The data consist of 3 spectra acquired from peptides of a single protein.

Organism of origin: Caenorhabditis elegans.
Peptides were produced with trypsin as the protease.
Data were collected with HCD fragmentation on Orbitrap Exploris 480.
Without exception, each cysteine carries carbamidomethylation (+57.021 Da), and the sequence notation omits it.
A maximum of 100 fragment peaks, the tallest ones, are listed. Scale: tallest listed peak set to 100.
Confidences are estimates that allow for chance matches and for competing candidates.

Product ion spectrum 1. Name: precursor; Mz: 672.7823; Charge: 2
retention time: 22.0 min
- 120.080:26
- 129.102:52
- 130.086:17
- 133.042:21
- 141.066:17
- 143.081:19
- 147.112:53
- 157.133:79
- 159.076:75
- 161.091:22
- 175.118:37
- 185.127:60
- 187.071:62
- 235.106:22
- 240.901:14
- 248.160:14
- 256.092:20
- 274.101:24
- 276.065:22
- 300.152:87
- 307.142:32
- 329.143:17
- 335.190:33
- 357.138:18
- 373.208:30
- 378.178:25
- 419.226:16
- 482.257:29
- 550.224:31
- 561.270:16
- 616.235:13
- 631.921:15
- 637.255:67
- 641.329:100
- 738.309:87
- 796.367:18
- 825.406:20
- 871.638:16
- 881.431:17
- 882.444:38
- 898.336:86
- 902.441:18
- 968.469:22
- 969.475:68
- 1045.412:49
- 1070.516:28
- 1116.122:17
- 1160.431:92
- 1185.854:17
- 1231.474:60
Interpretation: IADFCTSGDACK (prob. 99%)
Peak identities:
y1 147.112
y2 307.142
y3 378.178
y5 550.224
y6 637.255
y7 738.309
y8 898.336
y9 1045.412
y10 1160.431
y11 1231.474
y11(2+) 616.235
b2 185.127
b3 300.152
y1-18 129.102
y1-17 130.086
a2 157.133
int. AD-28 159.076
int. AD 187.071
imm(F) 120.080
imm(C(cam)) 133.042

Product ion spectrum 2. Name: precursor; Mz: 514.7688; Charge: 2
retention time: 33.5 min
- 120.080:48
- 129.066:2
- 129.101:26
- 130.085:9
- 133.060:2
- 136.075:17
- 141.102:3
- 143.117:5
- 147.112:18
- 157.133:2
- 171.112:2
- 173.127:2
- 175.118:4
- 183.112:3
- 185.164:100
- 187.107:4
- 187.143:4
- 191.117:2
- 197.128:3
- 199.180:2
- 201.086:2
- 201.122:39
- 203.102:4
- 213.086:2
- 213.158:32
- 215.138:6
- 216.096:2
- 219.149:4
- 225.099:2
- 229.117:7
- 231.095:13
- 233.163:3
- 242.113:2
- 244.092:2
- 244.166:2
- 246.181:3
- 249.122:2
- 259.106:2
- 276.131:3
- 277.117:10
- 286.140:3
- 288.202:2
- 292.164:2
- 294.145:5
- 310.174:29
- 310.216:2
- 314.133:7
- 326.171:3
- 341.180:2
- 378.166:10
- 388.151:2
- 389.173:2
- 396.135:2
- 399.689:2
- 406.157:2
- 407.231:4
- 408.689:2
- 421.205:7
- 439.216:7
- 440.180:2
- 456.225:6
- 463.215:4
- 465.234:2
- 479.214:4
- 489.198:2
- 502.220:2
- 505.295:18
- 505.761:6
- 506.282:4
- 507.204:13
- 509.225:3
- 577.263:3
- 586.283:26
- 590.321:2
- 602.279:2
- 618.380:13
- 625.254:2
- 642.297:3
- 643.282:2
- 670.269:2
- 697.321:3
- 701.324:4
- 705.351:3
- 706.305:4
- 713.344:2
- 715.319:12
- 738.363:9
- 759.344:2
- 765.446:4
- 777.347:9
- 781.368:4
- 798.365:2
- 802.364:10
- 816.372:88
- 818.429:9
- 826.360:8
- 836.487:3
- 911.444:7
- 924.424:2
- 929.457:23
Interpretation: VLTEFEYK (prob. 99%)
Peak identities:
y1 147.112
y2 310.174
y3 439.216
y4 586.283
y5 715.319
y6 816.372
y6(2+) 408.689
y7 929.457
y7(2+) 465.234
b2 213.158
b5 590.321
y1-18 129.101
y1-17 130.085
y2-18 292.164
y3-18 421.205
y5-18 697.321
y6-18 798.365
y6-18(2+) 399.689
y7-18 911.444
y7-18(2+) 456.225
a2 185.164
parent-18(2+) 505.761
int. LT-28 187.143
int. LT-18 197.128
int. TE-28 203.102
int. TE-18 213.086
int. LT 215.138
int. TE 231.095
int. EF-28 249.122
int. EF-18 259.106
int. EF 277.117
int. TEF 378.166
int. EFE-18 388.151
int. EFE 406.157
int. FEY 440.180
int. TEFE 507.204
imm(F) 120.080
imm(Y) 136.075

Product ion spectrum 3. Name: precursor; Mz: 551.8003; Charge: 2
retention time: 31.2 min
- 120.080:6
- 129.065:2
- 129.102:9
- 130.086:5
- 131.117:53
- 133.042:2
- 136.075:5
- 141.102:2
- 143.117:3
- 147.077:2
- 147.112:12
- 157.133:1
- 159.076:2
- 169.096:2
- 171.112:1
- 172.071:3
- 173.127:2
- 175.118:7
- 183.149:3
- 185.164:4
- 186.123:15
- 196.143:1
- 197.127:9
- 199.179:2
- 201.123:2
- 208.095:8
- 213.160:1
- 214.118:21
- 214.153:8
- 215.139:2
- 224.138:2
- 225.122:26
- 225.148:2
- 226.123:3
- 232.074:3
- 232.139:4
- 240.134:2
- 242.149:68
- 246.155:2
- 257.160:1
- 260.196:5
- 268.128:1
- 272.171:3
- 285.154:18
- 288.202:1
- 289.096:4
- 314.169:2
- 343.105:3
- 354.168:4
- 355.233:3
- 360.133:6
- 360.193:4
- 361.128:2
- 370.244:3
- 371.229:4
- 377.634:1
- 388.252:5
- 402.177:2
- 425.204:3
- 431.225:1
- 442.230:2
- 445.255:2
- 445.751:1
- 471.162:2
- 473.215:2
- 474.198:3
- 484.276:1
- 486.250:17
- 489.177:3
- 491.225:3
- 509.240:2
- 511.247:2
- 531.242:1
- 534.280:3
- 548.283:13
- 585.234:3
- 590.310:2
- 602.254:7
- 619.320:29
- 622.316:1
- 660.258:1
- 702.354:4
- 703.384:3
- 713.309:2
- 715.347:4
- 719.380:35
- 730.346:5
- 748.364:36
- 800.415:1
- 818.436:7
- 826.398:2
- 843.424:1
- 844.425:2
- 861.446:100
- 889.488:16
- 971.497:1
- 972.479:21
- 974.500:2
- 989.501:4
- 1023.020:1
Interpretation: LQLEACQLK (prob. 99%)
Peak identities:
y1 147.112
y2 260.196
y3 388.252
y4 548.283
y5 619.320
y6 748.364
y7 861.446
y7(2+) 431.225
y8 989.501
b2 242.149
b3 355.233
b4 484.276
b6 715.347
y1-18 129.102
y1-17 130.086
y3-18 370.244
y3-17 371.229
y6-18 730.346
y7-17 844.425
y8-18 971.497
y8-17 972.479
y8-18(2+) 486.250
b2-18 224.138
b2-17 225.122
a2 214.153
int. AC 232.074
int. CQ 289.096
int. LEA 314.169
int. ACQ 360.133
int. CQL 402.177
int. QLEA 442.230
int. ACQL 473.215
int. LEAC 474.198
int. EACQ 489.177
imm(C(cam)) 133.042

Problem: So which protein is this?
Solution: Xylosyltransferase sqv-6 (sqv-6, Q965Q8).

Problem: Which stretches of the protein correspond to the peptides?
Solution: LQLEACQLK (80-88), VLTEFEYK (124-131), IADFCTSGDACK (768-779).

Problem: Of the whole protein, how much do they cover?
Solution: Of the 806 residues in the protein, the peptides cover 29, or 4%.